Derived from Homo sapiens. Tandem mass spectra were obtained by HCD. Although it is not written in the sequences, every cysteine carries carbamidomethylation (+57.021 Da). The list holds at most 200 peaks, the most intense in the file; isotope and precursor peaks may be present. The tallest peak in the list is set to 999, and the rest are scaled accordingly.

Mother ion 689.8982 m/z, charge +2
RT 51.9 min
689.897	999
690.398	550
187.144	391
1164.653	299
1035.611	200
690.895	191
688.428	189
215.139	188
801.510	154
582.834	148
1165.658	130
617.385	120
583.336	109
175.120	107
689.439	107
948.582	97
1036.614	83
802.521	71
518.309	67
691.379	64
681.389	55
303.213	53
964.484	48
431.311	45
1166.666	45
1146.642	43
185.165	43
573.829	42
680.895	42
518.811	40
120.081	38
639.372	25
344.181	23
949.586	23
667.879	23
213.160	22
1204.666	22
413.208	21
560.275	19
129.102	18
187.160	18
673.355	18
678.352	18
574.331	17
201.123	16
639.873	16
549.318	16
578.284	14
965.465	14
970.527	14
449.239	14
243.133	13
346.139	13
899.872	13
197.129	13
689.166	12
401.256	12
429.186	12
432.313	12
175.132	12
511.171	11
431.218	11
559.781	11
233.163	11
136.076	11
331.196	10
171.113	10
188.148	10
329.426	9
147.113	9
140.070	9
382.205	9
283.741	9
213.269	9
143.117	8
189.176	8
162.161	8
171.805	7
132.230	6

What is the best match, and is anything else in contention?
  TLESFLAWKKR	0.99

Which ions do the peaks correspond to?
- 175.120: y1
- 303.213: y2
- 431.311: y3
- 617.385: y4
- 801.510: y6
- 401.256: y6(2+)
- 948.582: y7
- 1035.611: y8
- 518.309: y8(2+)
- 1164.653: y9
- 582.834: y9(2+)
- 639.372: y10(2+)
- 215.139: b2
- 344.181: b3
- 431.218: b4
- 578.284: b5
- 1204.666: b10
- 1146.642: y9-H2O
- 573.829: y9-H2O(2+)
- 197.129: b2-H2O
- 413.208: b4-H2O
- 560.275: b5-H2O
- 673.355: b6-H2O
- 187.144: a2
- 680.895: p-H2O(2+)
- 681.389: p-NH3(2+)
- 689.897: p(2+)
- 243.133: int(LE)
- 120.081: immonium F
- 188.148: a2+i
- 432.313: y3+i
- 518.811: y8(2+)+i
- 574.331: y9-H2O(2+)+i
- 583.336: y9(2+)+i
- 639.873: y10(2+)+i
- 690.398: p(2+)+i
- 690.895: p(2+)+2i
- 949.586: y7+i
- 1036.614: y8+i
- 1165.658: y9+i
- 1166.666: y9+2i

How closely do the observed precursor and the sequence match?
The error is +3.6 ppm, given a calculated m/z of 689.8957.

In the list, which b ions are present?
b2, b3, b4, b5 and b10.

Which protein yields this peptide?
Zinc finger CCCH domain-containing protein 15 (ZC3H15, Q8WU90), residues 251 to 261.